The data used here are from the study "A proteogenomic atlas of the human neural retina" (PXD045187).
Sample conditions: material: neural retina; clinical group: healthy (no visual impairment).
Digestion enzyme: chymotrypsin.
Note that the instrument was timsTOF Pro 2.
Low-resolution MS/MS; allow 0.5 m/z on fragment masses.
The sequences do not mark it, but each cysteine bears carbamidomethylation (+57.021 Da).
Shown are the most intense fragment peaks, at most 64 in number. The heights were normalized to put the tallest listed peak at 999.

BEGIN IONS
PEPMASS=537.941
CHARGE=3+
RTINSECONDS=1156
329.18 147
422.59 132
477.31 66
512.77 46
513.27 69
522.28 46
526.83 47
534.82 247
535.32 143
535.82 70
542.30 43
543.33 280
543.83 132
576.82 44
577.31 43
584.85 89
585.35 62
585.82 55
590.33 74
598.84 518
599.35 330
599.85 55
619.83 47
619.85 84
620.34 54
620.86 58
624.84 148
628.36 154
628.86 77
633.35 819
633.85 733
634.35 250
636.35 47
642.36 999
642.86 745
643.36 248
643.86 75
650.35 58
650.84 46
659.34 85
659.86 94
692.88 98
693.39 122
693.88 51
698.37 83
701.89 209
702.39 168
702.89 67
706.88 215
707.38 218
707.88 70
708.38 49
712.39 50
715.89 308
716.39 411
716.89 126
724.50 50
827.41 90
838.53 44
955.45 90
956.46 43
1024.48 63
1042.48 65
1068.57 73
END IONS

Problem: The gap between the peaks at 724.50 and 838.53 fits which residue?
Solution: Taking the difference yields 114.03, in agreement with asparagine (N), residue mass 114.04.

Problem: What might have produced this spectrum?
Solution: IKGGRIVNDDQSFY
Posterior probability: 99%

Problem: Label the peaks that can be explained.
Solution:
mz,ion
642.36,b12^2
633.35,b12-H2O^2
598.84,b11^2
715.89,b13^2
534.82,b10^2
706.88,b13-H2O^2
329.18,y2
659.34,y5
619.85,y10-H2O^2
628.86,y10^2
1068.57,b10
477.31,b9^2
724.50,b7
838.53,b8

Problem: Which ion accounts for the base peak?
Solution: That peak, m/z 642.36, is b12^2: the first 12 residues (IKGGRIVNDDQS), charge 2+.

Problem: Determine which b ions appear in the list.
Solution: b7, b8, b9, b10, b11, b12 and b13.

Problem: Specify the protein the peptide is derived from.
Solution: Dihydropyrimidinase-related protein 3 (DPYSL3, Q14195), residues 19 to 32.